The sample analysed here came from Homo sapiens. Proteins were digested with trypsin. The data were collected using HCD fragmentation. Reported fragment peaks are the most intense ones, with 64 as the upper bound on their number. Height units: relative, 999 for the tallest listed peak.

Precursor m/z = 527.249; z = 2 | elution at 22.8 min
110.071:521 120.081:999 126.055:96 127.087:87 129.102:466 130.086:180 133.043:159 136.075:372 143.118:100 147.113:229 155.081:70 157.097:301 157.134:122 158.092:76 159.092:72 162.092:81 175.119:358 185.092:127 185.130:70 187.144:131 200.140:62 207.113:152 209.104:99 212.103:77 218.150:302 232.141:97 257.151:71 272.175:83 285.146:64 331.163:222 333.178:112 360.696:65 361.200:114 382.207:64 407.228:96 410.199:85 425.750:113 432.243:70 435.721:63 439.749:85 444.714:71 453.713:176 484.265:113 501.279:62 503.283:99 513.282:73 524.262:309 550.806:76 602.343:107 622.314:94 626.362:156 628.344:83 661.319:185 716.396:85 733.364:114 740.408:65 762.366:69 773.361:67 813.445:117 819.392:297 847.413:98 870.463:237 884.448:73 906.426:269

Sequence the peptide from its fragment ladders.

The precursor sits at m/z 527.249 with charge 2+, so the neutral mass is 1052.483 Da.

Starting from water plus a proton (19.018), the y series reads from the C-terminus:
y1 175.119: +156.101 = R
y2 361.200: +186.081 = W
y3 524.262: +163.062 = Y
y4 661.319: +137.057 = H
y5 762.366: +101.047 = T
y6 819.392: +57.026 = G
y7 906.426: +87.034 = S
Last y ion to whole peptide (MH+): 147.06 = F

The sequence assigned to this spectrum is FSGTHYWR, and its computed mass is 1052.483 Da.

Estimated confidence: very high, 99%
Peak assignments:
120.081: immonium F
110.071: immonium H
136.075: immonium Y
175.119: y1
524.262: y3
819.392: y6
906.426: y7
331.163: y4^2
661.319: y4
453.713: y7^2
207.113: a2
361.200: y2
410.199: y6^2
158.092: y1-NH3
159.092: immonium W
444.714: y7-H2O^2
762.366: y5